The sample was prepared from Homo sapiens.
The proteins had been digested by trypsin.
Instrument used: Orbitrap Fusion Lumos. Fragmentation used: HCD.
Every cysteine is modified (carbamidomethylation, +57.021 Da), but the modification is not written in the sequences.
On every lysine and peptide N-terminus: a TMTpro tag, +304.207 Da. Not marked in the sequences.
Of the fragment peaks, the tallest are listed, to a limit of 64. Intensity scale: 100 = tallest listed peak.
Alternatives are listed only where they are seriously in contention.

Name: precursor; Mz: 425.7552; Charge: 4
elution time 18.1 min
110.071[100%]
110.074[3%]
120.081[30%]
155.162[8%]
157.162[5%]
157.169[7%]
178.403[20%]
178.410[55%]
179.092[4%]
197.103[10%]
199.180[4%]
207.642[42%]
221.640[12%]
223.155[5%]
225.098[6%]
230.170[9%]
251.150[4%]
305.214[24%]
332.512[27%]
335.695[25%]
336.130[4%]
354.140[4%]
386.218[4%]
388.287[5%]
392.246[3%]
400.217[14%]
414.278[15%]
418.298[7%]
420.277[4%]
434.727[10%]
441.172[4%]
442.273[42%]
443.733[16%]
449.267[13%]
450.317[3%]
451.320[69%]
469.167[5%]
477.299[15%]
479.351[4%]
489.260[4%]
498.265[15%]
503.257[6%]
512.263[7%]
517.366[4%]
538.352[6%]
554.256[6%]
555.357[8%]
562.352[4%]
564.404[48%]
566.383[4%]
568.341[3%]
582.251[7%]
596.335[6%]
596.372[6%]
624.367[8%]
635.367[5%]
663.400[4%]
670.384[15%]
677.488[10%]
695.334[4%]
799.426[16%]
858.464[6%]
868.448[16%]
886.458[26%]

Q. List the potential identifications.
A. HLDESHLLK
Probability: 99%

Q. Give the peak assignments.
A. immonium H at 110.071; y1+ at 451.320; y2+ at 564.404; b1+ at 442.273; b5+ at 886.458; b3++ at 335.695; cleaved tag at 305.214; b5-H2O+ at 868.448; b4+ at 799.426; b5++ at 443.733; b3+ at 670.384; a1+ at 414.278; b4++ at 400.217; b1++ at 221.640; b5-H2O++ at 434.727; y3+ at 677.488; internal SH-CO at 197.103; b2+ at 555.357; b6++ at 512.263; b6-H2O++ at 503.257; internal SH at 225.098; a5+ at 858.464; internal HL-CO at 223.155; internal DESH at 469.167; internal ESH at 354.140; internal HL at 251.150; internal ESH-H2O at 336.130

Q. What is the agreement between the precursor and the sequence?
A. From the calculated m/z, 425.7551, an error of +0.2 ppm follows.

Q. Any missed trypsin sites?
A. Zero missed sites.

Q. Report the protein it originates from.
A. Lysine-specific demethylase 3A (KDM3A, Q9Y4C1), residues 177 to 185.